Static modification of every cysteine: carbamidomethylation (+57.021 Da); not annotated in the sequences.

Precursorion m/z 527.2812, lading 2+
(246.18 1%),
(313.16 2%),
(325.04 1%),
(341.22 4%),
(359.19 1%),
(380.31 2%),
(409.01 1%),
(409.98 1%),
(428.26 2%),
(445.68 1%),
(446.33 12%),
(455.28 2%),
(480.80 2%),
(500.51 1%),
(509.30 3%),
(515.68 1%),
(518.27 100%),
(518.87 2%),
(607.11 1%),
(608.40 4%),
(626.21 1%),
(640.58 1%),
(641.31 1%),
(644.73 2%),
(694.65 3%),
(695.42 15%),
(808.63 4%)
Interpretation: SGTISPWSSK[Label:2H(4)]
How sure: secure, 99%
Next best: nothing close
Calculated mass: 1052.5440 Da; Matched intensity: 81%; Protein: Phosphoribosylformylglycinamidine synthase (ADE6, P38972); Protein positions: 107-116; Organism: Saccharomyces cerevisiae; Observed mass: 1052.548 Da; Order taken from the database: S1-G2, P6-K10
Matched peaks:
(246.18 1%) [?],
(313.16 2%) [?],
(325.04 1%) [?],
(341.22 4%) [b4-H2O],
(359.19 1%) [?],
(380.31 2%) [?],
(409.01 1%) [?],
(409.98 1%) [?],
(428.26 2%) [?],
(445.68 1%) [?],
(446.33 12%) [b5],
(455.28 2%) [y8²⁺],
(480.80 2%) [?],
(500.51 1%) [?],
(509.30 3%) [?],
(515.68 1%) [?],
(518.27 100%) [precursor-H2O²⁺],
(518.87 2%) [?],
(607.11 1%) [?],
(608.40 4%) [y5],
(626.21 1%) [?],
(640.58 1%) [?],
(641.31 1%) [?],
(644.73 2%) [?],
(694.65 3%) [?],
(695.42 15%) [y6],
(808.63 4%) [y7]

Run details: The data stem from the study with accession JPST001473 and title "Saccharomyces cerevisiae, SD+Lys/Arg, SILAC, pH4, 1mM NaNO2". Source species: Saccharomyces cerevisiae. Experimental condition: material: whole cells; medium: SD medium pH 4.0 with arginine and lysine; time: 1 h; extract: SDS-PAGE gel slice, trypsin digest; silac mix: light untreated control and heavy 1 mM NaNO2. Digestion protease: trypsin. Recorded with CID fragmentation (instrument: LTQ Orbitrap). Fragment masses are of low resolution, good to about 0.5 m/z.